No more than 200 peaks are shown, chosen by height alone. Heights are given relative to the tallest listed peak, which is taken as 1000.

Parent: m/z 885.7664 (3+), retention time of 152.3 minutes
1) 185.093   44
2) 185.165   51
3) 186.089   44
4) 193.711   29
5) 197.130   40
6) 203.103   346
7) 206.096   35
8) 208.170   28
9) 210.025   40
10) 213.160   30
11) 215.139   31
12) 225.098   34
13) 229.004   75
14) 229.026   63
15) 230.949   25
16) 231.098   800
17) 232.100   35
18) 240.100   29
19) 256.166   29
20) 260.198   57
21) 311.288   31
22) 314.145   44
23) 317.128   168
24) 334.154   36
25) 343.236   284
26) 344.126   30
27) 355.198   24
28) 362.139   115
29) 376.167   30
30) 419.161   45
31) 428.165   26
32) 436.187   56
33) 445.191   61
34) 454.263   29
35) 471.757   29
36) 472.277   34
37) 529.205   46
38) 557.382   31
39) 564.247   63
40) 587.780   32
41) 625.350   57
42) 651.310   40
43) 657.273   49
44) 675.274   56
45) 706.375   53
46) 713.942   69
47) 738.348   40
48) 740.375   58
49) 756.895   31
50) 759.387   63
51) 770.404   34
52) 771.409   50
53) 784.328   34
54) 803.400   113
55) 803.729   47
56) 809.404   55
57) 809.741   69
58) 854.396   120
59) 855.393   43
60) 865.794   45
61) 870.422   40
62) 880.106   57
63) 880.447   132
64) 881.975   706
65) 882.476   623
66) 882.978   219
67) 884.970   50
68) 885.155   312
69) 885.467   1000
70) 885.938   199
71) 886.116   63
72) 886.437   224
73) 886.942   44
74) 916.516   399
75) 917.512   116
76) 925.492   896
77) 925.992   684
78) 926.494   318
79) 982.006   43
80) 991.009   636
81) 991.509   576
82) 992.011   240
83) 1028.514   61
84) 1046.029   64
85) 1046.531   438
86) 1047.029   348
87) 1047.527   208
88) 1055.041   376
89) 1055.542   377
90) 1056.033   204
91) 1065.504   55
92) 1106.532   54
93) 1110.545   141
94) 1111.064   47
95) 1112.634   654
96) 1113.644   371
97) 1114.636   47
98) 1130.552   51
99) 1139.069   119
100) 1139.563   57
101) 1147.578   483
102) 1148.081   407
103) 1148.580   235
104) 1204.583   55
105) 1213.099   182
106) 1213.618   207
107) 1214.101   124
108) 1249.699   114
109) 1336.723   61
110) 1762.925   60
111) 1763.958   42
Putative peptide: TEMGQQMSPSELSHPVPLSFEPVK (firm)
Formula: C116H183N29O38S2 | Share of listed intensity explained: 72% | Cleavages seen: 14 of 23 | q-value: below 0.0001 | Protein: Tripartite motif-containing protein 14 (Trim14, Q8BVW3) | Protein positions: 184-207 | Residues the ladder does not order: T1-E2, P9-L12, P15-V16, P17-L18, S19-F20, P22-K24
Assigned peaks: int. SP (185.093), int. GQ (186.089), int. PV (197.130), a2 (203.103), int. SH (225.098), b2 (231.098), b2 M+1 (232.100), int. GQQ (314.145), int. MGQ (317.128), y3 (343.236), b3-H2O (344.126), b3 (362.139), b4 (419.161), y4-H2O (454.263), y4 (472.277), b5-H2O (529.205), y11^2 (625.350), int. PSELSH (651.310), b6-H2O (657.273), b6 (675.274), y6 (706.375), y16^2 (881.975), y16^2 M+1 (882.476), y16^2 M+2 (882.978), y8 (916.516), y8 M+1 (917.512), y17^2 (925.492), y17^2 M+1 (925.992), y17^2 M+2 (926.494), y18-H2O^2 (982.006), y18^2 (991.009), y18^2 M+1 (991.509), y18^2 M+2 (992.011), y19-H2O^2 (1046.029), y19-NH3^2 (1046.531), y19-NH3^2 M+1 (1047.029), y19-NH3^2 M+2 (1047.527), y19^2 (1055.041), y19^2 M+1 (1055.542), y20-NH3^2 (1110.545), y10 (1112.634), y10 M+1 (1113.644), y21-NH3^2 (1139.069), y21-NH3^2 M+1 (1139.563), y21^2 (1147.578), y21^2 M+1 (1148.081), y21^2 M+2 (1148.580), y22-NH3^2 (1204.583), y22^2 (1213.099), y11 (1249.699), y12 (1336.723), y16 (1762.925)

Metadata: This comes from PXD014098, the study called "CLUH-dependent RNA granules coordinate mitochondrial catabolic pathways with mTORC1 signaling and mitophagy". Source species: Mus musculus. Conditions of this sample: material: primary hepatocytes; genotype: liver-specific Cluh knockout. The protease used was trypsin. MS/MS on Q Exactive, fragmentation by HCD.